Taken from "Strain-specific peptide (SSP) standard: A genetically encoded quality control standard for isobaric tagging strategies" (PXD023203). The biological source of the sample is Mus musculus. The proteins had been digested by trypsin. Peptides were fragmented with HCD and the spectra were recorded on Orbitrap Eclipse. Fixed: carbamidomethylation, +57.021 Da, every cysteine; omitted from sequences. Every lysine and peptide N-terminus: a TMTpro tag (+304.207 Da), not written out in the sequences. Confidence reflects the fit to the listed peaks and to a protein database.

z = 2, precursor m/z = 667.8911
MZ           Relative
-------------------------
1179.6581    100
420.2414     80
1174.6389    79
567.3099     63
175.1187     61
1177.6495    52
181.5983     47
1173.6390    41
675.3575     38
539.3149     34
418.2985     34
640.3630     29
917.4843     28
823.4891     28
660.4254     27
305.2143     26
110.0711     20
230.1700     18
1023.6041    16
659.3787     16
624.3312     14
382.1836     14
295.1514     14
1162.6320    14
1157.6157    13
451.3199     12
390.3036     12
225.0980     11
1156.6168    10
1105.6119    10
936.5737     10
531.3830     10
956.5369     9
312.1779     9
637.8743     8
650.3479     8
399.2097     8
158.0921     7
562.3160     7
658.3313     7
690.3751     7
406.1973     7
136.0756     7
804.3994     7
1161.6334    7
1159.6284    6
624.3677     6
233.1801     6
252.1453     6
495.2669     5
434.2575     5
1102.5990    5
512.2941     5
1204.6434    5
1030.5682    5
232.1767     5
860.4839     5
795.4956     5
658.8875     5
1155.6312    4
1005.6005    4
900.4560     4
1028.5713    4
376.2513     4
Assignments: {"y(1)": 175.1187, "y(2)": 312.1779, "y(3)": 399.2097, "y(4)": 512.2941, "y(5)": 675.3575, "y(6)": 804.3994, "y(7)": 917.4843, "b(1)": 418.2985, "b(2)": 531.3830, "b(3)": 660.4254, "b(4)": 823.4891, "b(5)": 936.5737, "b(6)": 1023.6041, "y(1)-NH3": 158.0921, "y(2)-NH3": 295.1514, "y(3)-NH3": 382.1836, "y(4)-NH3": 495.2669, "y(5)-NH3": 658.3313, "y(7)-NH3": 900.4560, "b(6)-H2O": 1005.6005, "a(1)": 390.3036, "a(4)": 795.4956, "prec-H2O²⁺": 658.8875, "prec-NH3²⁺": 659.3787, "LEY internal": 406.1973, "immonium H": 110.0711, "immonium Y": 136.0756, "tag ion": 305.2143}
Proposed sequence: ILEYISHR
Assignment confidence: 0.99
Modifications: only the fixed ones | Calculated mass: 1333.7679 Da | Share of listed intensity explained: 37% | Bonds covered: 7 of 7 | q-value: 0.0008 | Source protein: Endoribonuclease LACTB2 (Lactb2, Q99KR3) | Species: Mus musculus | Observed mass: 1333.768 Da | Order not fixed by the main ion series: none